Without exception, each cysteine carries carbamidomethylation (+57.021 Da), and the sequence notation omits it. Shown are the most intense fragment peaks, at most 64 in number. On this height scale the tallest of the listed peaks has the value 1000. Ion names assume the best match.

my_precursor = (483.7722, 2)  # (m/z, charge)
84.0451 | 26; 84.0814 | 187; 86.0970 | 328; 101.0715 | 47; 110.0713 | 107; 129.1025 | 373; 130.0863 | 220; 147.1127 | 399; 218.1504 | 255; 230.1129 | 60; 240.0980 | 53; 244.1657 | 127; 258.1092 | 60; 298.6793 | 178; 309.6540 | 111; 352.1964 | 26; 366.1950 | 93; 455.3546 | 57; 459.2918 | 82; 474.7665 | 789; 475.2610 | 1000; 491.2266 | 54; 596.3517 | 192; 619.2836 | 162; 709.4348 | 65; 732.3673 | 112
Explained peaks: 147.1127 is y1, 218.1504 is y2, 459.2918 is y4, 596.3517 is y5, 298.6793 is y5(2+), 709.4348 is y6, 258.1092 is b2, 129.1025 is y1-H2O, 130.0863 is y1-NH3, 240.0980 is b2-H2O, 491.2266 is b4-NH3, 619.2836 is b5-NH3, 309.6540 is b5-H2O(2+), 732.3673 is b6-NH3, 366.1950 is b6-H2O(2+), 101.0715 is a1, 230.1129 is a2, 474.7665 is prec-H2O(2+), 475.2610 is prec-NH3(2+), 84.0451 is imm E-H2O, 84.0814 is imm K-NH3, 86.0970 is imm L/I, 110.0713 is imm H
Best candidate: QEIHQLAK
Est. probability: 99%
Modified residues: none | Elemental formula: C42H71N13O13 | Monoisotopic mass: 965.5294 Da | Precursor error: +0.4 ppm | Matched intensity: 96% | Bonds covered: 5 of 7 | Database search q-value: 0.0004 | Measured neutral mass: 965.530 Da | Stretches of unproven order: Q1-E2, Q5-L6

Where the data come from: Organism: Pseudomonas putida KT2440. Conditions of this sample: strain: PaW85 (KT2440 isogenic); material: whole cells; genotype: wild type; medium: M9 glucose + casamino acids; time: mid-log phase. Proteins were cut into peptides with trypsin. These spectra were measured on LTQ Orbitrap XL.